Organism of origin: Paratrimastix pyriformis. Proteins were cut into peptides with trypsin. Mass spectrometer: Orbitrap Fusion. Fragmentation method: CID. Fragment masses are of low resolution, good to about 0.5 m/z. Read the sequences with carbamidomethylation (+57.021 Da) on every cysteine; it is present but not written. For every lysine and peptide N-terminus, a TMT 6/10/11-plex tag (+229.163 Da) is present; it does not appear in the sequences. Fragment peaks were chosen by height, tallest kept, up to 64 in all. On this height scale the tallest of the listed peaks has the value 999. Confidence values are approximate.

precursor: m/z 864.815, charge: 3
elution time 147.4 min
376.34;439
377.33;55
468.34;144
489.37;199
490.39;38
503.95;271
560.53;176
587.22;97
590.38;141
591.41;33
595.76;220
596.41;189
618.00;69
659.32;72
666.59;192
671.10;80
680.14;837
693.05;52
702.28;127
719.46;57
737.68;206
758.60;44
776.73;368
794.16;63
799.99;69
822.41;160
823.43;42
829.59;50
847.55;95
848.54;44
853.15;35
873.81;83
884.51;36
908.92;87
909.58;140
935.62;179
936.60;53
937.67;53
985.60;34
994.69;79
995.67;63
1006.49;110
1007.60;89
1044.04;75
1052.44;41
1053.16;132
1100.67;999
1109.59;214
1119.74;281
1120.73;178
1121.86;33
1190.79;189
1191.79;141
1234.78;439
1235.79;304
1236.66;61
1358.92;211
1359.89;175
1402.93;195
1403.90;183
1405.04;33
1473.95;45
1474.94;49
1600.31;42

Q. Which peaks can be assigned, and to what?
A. y1 +K (376.34), y2 +I (489.37), y3 +T (590.38), y4 +E (719.46), y5 +G (776.73), y6 +A (847.55), y7 +F (994.69), y9 +PV (1190.79), y11 +PA (1358.92), y11++ (680.14), y12 +D (1473.95), y12++ (737.68), y13++ +L (794.16), b5 (659.32), b6 +Y (822.41), b7 +I (935.62), b7++ (468.34), b8 +A (1006.49), b8++ (503.95), b9 +L (1119.74), b9++ (560.53), b10 +D (1234.78), b10++ (618.00), b11++ +P (666.59), b12 +A (1402.93), b12++ (702.28), b14++ +PV (799.99), b15++ +F (873.81), b16++ +A (908.92), y5-H2O (758.60), y11-H2O++ (671.10), b12-H2O++ (693.05), y1 iso1 (377.33), y2 iso1 (490.39), y3 iso1 (591.41), b6 iso1 (823.43), y6 iso1 (848.54), b7 iso1 (936.60), y7 iso1 (995.67), b8 iso1 (1007.60), b9 iso1 (1120.73), y9 iso1 (1191.79), b10 iso1 (1235.79), y11 iso1 (1359.89), b12 iso1 (1403.90), y12 iso1 (1474.94)

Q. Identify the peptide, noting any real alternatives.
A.
1. SAVGDYIALDPAPVFAGETIK [99%]

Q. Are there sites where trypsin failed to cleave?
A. No site was missed.

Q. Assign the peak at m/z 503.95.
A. That peak, m/z 503.95, is b8++: the first 8 residues (SAVGDYIA), charge 2+.

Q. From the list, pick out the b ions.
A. b5, b6, b7, b8, b9, b10, b11, b12, b14, b15 and b16.

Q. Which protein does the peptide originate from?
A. Phytoene desaturase (PAPYR_2440, A0ABQ8UQD9), residues 355 to 375.